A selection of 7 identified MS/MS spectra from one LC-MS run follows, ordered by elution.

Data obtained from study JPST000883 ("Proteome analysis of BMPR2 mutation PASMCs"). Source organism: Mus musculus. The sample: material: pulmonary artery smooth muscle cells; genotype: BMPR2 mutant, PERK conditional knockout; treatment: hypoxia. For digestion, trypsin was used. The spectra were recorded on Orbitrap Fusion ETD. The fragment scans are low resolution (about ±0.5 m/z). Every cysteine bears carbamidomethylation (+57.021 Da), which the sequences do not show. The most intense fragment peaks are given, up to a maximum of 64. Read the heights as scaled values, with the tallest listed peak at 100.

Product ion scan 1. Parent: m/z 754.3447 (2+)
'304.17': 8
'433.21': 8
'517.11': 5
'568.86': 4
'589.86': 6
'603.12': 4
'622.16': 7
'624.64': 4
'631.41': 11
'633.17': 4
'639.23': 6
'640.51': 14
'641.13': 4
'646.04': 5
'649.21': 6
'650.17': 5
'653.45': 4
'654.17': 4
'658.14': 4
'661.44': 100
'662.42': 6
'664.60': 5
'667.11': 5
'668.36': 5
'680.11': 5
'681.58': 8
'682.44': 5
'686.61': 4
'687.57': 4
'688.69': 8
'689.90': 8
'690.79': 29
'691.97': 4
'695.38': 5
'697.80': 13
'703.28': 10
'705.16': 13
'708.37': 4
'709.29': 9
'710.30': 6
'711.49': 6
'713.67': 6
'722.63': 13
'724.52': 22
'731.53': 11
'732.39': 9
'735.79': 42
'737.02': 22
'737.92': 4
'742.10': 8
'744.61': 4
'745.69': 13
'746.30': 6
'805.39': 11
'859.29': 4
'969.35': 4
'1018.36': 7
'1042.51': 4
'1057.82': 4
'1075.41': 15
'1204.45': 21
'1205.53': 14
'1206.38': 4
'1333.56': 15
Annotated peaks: 304.17 -> y2+ +ER, 433.21 -> y3+ +E, 649.21 -> y5+ +SE, 805.39 -> y6+ +R, 661.44 -> y11++, 703.28 -> b7+, 859.29 -> b8+ +R, 1075.41 -> b10+ +SE, 1204.45 -> b11+ +E, 1333.56 -> b12+ +E, 1205.53 -> b11+ isotope
Best hit: ADAMAKDRSEEER (almost certain)
Theoretical neutral mass: 1506.6733 Da
Bonds covered: 6 of 12
From protein: Moesin (Msn, P26041)
Residues whose order the peaks leave open: A1-D2, A3-D7, S9-E10

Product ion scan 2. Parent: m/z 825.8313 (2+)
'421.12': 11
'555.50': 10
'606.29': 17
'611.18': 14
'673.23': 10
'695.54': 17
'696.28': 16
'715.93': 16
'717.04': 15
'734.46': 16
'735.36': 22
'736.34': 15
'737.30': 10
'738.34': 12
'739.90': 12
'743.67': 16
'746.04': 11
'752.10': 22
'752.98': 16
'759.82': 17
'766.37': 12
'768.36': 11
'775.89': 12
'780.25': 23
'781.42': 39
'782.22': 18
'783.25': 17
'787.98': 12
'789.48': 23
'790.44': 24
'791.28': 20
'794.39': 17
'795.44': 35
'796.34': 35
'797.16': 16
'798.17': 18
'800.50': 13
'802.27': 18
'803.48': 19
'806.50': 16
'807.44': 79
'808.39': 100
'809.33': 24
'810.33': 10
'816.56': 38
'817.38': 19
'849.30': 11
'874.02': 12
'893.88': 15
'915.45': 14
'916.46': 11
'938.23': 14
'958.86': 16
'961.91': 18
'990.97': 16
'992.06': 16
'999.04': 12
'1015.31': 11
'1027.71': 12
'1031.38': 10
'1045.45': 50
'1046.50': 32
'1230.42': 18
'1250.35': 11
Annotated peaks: 421.12 -> y3+ +CLE, 606.29 -> y5+ +GQ, 735.36 -> y6+ +E, 849.30 -> y7+ +N, 1250.35 -> y11+, 673.23 -> b7+, 802.27 -> b8+ +E, 1045.45 -> b10+ +NE, 1230.42 -> b12+ +GQ, 816.56 -> p-H2O++, 1046.50 -> b10+ isotope
Best hit: STPDTGNENEGQCLE (highly likely)
Theoretical neutral mass: 1649.6475 Da
Bonds covered: 6 of 14
From protein: Tumor necrosis factor receptor superfamily member 6 (Fas, P25446)
Residues whose order the peaks leave open: S1-D4, T5-N7, G11-Q12, C13-E15

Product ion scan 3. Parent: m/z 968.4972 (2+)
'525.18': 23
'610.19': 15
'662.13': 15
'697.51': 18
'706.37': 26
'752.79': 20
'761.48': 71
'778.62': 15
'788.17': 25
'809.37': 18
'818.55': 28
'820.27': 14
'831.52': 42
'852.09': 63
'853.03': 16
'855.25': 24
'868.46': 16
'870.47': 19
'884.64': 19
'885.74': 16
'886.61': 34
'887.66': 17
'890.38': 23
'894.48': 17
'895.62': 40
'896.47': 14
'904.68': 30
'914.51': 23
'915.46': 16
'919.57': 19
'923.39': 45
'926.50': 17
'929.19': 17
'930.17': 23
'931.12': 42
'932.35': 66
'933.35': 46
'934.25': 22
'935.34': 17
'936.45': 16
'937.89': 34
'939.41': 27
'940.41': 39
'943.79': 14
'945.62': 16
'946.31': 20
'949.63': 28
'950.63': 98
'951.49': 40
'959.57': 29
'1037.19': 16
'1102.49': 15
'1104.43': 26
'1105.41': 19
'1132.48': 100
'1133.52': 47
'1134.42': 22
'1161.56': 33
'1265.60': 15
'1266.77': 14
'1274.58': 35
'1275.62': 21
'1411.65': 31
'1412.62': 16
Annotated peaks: 525.18 -> y4+, 662.13 -> y5+ +H, 761.48 -> y13++, 884.64 -> y15++ +MD, 809.37 -> b8+, 1161.56 -> b11+ +RPV, 1274.58 -> b12+ +L, 1411.65 -> b13+ +H, 852.09 -> b15++ +YQ, 895.62 -> b16++ +S, 959.57 -> p-H2O++, 1275.62 -> b12+ isotope, 1412.62 -> b13+ isotope
Best hit: APMDSHGLRPVLHYQSK (almost certain)
Theoretical neutral mass: 1934.9785 Da
Bonds covered: 8 of 16
From protein: Integrin alpha-5 (Itga5, P11688)
Residues whose order the peaks leave open: A1-P2, M3-D4, S5-L8, R9-V11, Y14-Q15

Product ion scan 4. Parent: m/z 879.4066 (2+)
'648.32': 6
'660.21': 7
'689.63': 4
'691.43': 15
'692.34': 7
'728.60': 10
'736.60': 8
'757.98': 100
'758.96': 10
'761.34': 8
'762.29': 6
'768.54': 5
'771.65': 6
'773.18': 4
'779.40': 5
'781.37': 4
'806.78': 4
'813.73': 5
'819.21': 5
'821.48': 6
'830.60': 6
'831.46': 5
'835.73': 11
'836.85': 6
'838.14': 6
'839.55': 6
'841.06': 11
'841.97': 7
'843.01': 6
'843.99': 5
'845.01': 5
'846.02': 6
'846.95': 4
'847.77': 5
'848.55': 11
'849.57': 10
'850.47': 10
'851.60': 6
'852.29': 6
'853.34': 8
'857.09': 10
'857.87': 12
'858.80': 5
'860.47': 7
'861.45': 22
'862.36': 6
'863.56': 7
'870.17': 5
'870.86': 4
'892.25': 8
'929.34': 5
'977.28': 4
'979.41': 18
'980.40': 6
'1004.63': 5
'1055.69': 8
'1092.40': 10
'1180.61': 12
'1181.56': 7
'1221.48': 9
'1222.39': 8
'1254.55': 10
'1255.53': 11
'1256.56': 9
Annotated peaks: 761.34 -> y6+, 892.25 -> y7+ +M, 979.41 -> y8+ +S, 1092.40 -> y9+ +L, 1221.48 -> y10+ +E, 757.98 -> y13++ +PPV, 779.40 -> b7+, 1255.53 -> b11+, 648.32 -> b6-H2O+, 1222.39 -> y10+ isotope, 1256.56 -> b11+ isotope
Best hit: ENPPVELSMEEQEAR (almost certain)
Theoretical neutral mass: 1756.7938 Da
Bonds covered: 7 of 14
From protein: Cytokine receptor common subunit beta (Csf2rb, P26955)
Residues whose order the peaks leave open: E1-N2, P3-V5, Q12-R15

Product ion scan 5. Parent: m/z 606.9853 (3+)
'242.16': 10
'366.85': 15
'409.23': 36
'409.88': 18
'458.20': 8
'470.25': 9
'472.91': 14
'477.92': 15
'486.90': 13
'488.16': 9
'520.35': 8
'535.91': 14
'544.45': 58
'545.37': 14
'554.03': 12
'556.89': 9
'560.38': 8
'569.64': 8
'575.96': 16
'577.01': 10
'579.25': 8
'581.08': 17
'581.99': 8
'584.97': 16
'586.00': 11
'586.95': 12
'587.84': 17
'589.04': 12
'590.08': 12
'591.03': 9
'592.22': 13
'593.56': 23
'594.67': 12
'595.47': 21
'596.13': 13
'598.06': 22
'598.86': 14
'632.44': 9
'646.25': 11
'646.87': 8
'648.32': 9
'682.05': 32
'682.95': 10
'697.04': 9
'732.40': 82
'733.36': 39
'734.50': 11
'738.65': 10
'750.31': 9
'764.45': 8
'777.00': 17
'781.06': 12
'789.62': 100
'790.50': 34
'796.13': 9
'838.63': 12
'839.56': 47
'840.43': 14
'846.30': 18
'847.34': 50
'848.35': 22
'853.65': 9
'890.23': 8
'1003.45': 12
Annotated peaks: 520.35 -> y4+, 732.40 -> y6+ +PD, 366.85 -> y6++, 847.34 -> y7+ +D, 789.62 -> y13++, 853.65 -> y14++ +Q, 242.16 -> b2+ +IQ, 486.90 -> b8++, 544.45 -> b9++ +D, 733.36 -> y6+ isotope, 848.35 -> y7+ isotope
Best hit: IQNFKNNLDPDLPYK (highly likely)
Theoretical neutral mass: 1817.9312 Da
Bonds covered: 5 of 14
From protein: Dehydrogenase/reductase SDR family member 7 (Dhrs7, Q9CXR1)
Residues whose order the peaks leave open: N3-L8, P10-D11, L12-K15

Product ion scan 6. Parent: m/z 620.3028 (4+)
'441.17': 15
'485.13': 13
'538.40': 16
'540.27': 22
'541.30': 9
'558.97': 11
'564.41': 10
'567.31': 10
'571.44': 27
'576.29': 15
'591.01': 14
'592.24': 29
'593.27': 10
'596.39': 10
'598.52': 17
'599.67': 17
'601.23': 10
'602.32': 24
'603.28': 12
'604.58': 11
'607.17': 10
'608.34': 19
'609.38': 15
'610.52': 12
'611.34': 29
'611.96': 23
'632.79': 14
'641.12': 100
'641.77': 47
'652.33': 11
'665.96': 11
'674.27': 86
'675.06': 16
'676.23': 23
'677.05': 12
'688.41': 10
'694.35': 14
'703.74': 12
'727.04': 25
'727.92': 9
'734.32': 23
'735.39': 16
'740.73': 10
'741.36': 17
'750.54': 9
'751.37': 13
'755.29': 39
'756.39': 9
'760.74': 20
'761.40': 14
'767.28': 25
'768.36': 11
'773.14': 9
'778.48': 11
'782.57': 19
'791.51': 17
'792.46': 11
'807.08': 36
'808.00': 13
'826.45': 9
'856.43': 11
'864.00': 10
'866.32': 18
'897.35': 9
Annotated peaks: 652.33 -> y5+, 767.28 -> y6+ +D, 807.08 -> b15++, 856.43 -> b16++ +V, 694.35 -> b13++ or y12-H2O++, 768.36 -> y6+ isotope
Best hit: VVGNPFDSRTEQGPQVDETQFK (highly likely)
Theoretical neutral mass: 2477.1823 Da
Bonds covered: 3 of 21
From protein: Aldehyde dehydrogenase, mitochondrial (Aldh2, P47738)
Residues whose order the peaks leave open: V1-Q15, E18-K22

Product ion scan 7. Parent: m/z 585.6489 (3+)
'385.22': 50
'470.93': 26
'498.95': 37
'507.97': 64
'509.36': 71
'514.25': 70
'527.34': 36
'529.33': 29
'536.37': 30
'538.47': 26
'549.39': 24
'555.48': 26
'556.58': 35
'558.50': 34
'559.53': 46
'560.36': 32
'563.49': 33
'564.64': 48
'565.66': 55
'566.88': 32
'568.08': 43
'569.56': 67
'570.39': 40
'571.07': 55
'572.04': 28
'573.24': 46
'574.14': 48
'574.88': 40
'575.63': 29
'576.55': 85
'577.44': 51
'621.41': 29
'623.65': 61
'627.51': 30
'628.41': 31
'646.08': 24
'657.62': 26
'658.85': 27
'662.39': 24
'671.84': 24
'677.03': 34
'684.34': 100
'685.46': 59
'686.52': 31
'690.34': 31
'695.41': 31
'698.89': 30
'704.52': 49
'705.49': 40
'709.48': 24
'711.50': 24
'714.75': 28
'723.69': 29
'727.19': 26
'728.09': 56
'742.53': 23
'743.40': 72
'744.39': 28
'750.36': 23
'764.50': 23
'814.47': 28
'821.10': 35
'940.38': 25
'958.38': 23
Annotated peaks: 385.22 -> y3+ +PLR, 514.25 -> y4+ +E, 627.51 -> y5+ +L, 684.34 -> y6+ +G, 750.36 -> y15++, 958.38 -> b11+, 536.37 -> b12++ +L, 564.64 -> b13++ +G, 621.41 -> b14++ +L, 940.38 -> b11-H2O+, 470.93 -> b11-H2O++
Best hit: AALGDLAGDSSLGLEPLR (highly likely)
Theoretical neutral mass: 1753.9210 Da
Bonds covered: 6 of 17
From protein: E3 ubiquitin-protein ligase RNF130 (Rnf130, Q8VEM1)
Residues whose order the peaks leave open: A1-L3, G4-S11, P16-R18